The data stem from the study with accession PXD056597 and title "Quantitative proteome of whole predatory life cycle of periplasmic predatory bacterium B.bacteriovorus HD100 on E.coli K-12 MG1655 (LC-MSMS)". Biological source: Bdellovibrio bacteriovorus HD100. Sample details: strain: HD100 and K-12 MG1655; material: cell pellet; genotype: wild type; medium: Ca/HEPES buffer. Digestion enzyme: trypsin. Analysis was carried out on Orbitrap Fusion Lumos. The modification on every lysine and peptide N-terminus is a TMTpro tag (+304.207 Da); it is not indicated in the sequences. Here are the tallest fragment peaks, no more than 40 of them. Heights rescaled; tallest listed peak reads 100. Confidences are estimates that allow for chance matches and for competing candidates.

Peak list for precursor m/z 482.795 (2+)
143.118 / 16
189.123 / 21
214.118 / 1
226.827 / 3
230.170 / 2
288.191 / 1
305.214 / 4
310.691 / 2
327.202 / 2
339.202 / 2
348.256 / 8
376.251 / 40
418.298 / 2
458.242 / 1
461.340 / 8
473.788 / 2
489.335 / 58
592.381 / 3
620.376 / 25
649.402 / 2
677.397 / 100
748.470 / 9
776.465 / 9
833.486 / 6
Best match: AIMGVGL (50%); else AIMGVGI (50%)
Leucine and isoleucine cannot be told apart here.
Identified fragments (top candidate):
189.123  y2
214.118  internal-GVG
288.191  y3
305.214  intact tag
327.202  y4-H2O
348.256  a1
376.251  b1
461.340  a2
473.788  precursor-H2O++
489.335  b2
592.381  a3
620.376  b3
649.402  a4
677.397  b4
748.470  a5
776.465  b5
833.486  b6